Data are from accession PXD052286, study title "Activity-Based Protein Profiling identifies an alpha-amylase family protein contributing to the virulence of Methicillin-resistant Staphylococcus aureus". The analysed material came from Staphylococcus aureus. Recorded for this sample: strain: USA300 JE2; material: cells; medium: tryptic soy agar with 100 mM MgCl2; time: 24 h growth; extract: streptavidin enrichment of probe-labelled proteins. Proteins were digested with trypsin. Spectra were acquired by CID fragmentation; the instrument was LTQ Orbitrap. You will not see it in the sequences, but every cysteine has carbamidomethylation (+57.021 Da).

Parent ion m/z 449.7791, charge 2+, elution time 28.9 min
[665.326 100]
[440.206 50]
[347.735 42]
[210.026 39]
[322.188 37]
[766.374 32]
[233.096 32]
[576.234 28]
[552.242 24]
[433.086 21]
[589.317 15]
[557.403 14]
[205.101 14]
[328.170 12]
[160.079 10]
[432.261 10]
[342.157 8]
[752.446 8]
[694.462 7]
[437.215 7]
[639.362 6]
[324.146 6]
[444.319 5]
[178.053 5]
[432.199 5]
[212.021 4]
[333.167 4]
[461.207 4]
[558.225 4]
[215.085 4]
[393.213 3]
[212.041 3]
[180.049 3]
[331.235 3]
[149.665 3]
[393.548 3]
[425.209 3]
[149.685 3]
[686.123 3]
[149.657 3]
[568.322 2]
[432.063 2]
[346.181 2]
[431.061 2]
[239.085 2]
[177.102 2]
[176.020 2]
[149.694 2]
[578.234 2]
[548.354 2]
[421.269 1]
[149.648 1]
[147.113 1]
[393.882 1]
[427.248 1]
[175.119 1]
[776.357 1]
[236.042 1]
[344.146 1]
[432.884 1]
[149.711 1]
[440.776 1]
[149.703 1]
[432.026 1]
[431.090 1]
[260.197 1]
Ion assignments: [(147.113, "y1"), (260.197, "y2"), (331.235, "y3"), (444.319, "y4"), (557.403, "y5"), (694.462, "y6"), (347.735, "y6(2+)"), (421.269, "y7(2+)"), (342.157, "b3"), (568.322, "b5"), (639.362, "b6"), (752.446, "b7"), (324.146, "b3-H2O"), (177.102, "a2"), (440.776, "precursor-H2O(2+)")]
Peptide: GFHILAIK
Posterior probability: 0.99
Competing matches: n/a
Theoretical neutral mass: 897.5436 Da
Precursor mass error: +0.0 ppm
Matched intensity: 17%
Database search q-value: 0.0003
Protein: Pyruvate carboxylase (pycA, A0A0H3JRU9)
Protein positions: 705-712
Species: Staphylococcus aureus
Precursor neutral mass: 897.544 Da
Residues the ladder does not order: none